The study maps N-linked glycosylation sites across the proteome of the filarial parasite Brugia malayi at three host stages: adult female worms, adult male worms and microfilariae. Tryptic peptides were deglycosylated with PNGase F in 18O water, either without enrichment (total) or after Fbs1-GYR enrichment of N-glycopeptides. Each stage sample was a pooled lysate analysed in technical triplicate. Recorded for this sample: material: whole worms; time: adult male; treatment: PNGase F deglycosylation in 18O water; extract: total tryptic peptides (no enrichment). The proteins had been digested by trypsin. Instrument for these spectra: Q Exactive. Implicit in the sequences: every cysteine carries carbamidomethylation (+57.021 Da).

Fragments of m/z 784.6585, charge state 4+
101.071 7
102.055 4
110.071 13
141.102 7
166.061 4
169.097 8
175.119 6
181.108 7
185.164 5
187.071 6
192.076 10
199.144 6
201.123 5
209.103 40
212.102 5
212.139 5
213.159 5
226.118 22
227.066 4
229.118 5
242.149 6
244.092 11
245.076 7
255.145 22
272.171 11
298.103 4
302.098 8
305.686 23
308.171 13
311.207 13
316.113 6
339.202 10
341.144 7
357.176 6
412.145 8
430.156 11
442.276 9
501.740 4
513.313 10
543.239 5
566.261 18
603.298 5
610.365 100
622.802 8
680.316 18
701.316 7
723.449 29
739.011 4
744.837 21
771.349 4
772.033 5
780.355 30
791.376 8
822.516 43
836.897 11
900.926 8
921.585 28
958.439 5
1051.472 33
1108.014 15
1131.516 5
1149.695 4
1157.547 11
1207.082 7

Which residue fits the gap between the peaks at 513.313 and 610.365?
The match is proline (P): gap 97.052, residue mass 97.053.

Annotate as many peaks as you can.
175.119,y1 +R
272.171,y2 +P
442.276,y4 +GL
513.313,y5 +A
610.365,y6 +P
305.686,y6(2+)
723.449,y7 +I
822.516,y8 +V
921.585,y9 +V
1149.695,y11 +DI
209.103,b2 +AH
308.171,b3 +V
603.298,b6 +TGH
791.376,b8 +TS
501.740,b10(2+) +PN
1131.516,b11 +E
566.261,b11(2+)
622.802,b12(2+) +L
680.316,b13(2+) +D
744.837,b14(2+) +E
780.355,b15(2+) +A
836.897,b16(2+) +L
900.926,b17(2+) +Q
958.439,b18(2+) +D
1051.472,b20(2+) +AD
701.316,b20(3+)
1108.014,b21(2+) +I
739.011,b21(3+)
1157.547,b22(2+) +V
772.033,b22(3+)
1207.082,b23(2+) +V
255.145,y2-NH3
771.349,b15-H2O(2+)
181.108,a2
141.102,internal-PA-CO
169.097,internal-PA
185.164,internal-IV-CO
187.071,internal-DA
199.144,internal-VV
201.123,internal-VT
212.102,internal-PN
213.159,internal-IV
226.118,internal-PAG
227.066,internal-DE-H2O
229.118,internal-LD
242.149,internal-LQ
244.092,internal-NE
245.076,internal-DE
298.103,internal-DEA-H2O
302.098,internal-DAD
316.113,internal-DEA
339.202,internal-IPAG
341.144,internal-PNE
357.176,internal-NEL
430.156,internal-QDAD
101.071,immonium Q
102.055,immonium E
110.071,immonium H

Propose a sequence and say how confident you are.
AHVTGHTSPNELDEALQDADIVVIPAGLPR [very high, 99%]